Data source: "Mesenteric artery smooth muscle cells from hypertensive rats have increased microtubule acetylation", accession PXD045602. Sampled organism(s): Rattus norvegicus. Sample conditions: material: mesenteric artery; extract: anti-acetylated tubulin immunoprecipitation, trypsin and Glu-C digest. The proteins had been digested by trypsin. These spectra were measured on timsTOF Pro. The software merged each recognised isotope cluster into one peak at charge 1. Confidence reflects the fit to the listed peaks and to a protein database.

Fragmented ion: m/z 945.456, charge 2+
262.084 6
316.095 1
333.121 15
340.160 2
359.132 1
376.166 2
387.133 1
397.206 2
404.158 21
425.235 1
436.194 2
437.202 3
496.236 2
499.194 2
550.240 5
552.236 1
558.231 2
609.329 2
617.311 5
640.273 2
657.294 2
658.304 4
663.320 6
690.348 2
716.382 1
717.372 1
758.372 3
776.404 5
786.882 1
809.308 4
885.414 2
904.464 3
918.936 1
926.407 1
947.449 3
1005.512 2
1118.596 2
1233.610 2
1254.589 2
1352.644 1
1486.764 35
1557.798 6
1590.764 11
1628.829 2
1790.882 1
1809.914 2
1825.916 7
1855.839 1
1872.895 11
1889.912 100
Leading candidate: no reliable match
Measured neutral mass: 1888.897 Da